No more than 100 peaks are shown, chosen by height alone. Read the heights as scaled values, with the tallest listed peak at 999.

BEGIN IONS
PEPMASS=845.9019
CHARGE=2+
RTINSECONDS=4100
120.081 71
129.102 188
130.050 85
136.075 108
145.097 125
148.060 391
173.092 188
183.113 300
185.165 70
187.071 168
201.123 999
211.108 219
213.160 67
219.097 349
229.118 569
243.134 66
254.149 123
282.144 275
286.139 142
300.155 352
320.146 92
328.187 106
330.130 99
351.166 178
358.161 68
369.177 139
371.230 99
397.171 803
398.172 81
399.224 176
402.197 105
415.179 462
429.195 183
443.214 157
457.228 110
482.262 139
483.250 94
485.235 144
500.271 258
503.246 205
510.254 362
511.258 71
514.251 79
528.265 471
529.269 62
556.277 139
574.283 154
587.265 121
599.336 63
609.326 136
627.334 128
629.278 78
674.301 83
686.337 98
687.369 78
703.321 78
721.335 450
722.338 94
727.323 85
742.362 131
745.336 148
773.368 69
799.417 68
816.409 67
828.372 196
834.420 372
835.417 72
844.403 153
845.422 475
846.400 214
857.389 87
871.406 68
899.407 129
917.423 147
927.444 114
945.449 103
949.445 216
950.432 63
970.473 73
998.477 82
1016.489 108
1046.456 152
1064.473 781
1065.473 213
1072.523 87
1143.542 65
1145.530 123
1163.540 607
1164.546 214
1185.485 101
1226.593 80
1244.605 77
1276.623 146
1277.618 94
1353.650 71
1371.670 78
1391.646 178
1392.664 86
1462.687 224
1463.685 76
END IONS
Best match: EVADLVDDIKDSATAE (0.99)
Modifications: none
Calculated mass: 1689.7945 Da
Precursor mass error: -3.1 ppm
Share of listed intensity explained: 69%
Protein match: Conserved domain protein (PBR_1366, D8DUP3)
Organism: Segatella baroniae
Precursor neutral mass: 1689.789 Da
Annotated peaks: 130.050 -> y1-H2O+, 145.097 -> int. AT-CO, 148.060 -> y1+, 173.092 -> int. AT, 185.165 -> int. LV-CO, 187.071 -> int. AD, 201.123 -> a2+, 211.108 -> b2-H2O+, 213.160 -> int. LV, 219.097 -> y2+, 229.118 -> b2+, 282.144 -> b3-H2O+, 286.139 -> int. VAD, 300.155 -> b3+, 320.146 -> y3+, 328.187 -> int. DLV, 330.130 -> int. VDD, 397.171 -> b4-H2O+, 398.172 -> b4-H2O+ isotope, 399.224 -> int. VADL, 402.197 -> int. KDSA, 415.179 -> b4+, 443.214 -> int. DLVD, 500.271 -> a5+, 510.254 -> b5-H2O+, 511.258 -> b5-H2O+ isotope, 528.265 -> b5+, 529.269 -> b5+ isotope, 599.336 -> a6+, 609.326 -> b6-H2O+, 627.334 -> b6+, 686.337 -> b13++, 703.321 -> y7-H2O+, 721.335 -> y7+, 722.338 -> y7+ isotope, 742.362 -> b7+, 816.409 -> y8-H2O+, 834.420 -> y8+, 835.417 -> y8+ isotope, 857.389 -> b8+, 949.445 -> y9+, 970.473 -> b9+, 1046.456 -> y10-H2O+, 1064.473 -> y10+, 1065.473 -> y10+ isotope, 1145.530 -> y11-H2O+, 1163.540 -> y11+, 1164.546 -> y11+ isotope, 1276.623 -> y12+, 1277.618 -> y12+ isotope, 1353.650 -> b13-H2O+, 1371.670 -> b13+, 1391.646 -> y13+, 1462.687 -> y14+, 1463.685 -> y14+ isotope

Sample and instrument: Sample from Segatella baroniae B14. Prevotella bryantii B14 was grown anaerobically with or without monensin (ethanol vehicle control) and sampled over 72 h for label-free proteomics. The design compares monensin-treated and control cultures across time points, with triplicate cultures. The sample: strain: B14; material: cells; medium: M2-B. Digest: trypsin. These are HCD spectra acquired on Q Exactive HF.